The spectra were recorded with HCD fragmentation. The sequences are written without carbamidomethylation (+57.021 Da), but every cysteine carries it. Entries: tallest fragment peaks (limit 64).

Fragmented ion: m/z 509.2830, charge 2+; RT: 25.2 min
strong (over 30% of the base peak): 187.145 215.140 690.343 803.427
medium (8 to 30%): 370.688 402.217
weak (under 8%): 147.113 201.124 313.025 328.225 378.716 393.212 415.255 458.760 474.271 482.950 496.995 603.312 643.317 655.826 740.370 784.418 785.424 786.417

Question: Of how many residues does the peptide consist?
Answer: Peptide length = 9 residues.

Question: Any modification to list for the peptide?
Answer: Nope.

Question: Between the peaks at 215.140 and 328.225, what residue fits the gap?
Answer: The residue matching the gap of 113.085 is leucine or isoleucine (L/I), residue mass 113.084.

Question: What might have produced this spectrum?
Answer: TIISEQQAK - 0.99

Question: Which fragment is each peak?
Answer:
m/z 147.113: y1
m/z 187.145: a2
m/z 201.124: y2-NH3
m/z 215.140: b2
m/z 328.225: b3
m/z 393.212: y7-H2O(2+)
m/z 402.217: y7(2+)
m/z 415.255: b4
m/z 458.760: y8(2+)
m/z 474.271: y4
m/z 603.312: y5
m/z 690.343: y6
m/z 785.424: y7-H2O
m/z 803.427: y7

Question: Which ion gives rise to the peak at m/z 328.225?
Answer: The ion at m/z 328.225 is b3, corresponding to the first 3 residues (TII), charge 1+.

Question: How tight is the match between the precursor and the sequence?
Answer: Calculated m/z 509.2824 implies an error of +1.2 ppm.

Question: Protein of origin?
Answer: Signal transducer and activator of transcription 5A (STAT5A, P42229), residues 372 to 380; the same sequence is also encoded elsewhere (other genes: 1).

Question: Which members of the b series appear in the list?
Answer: b2, b3 and b4.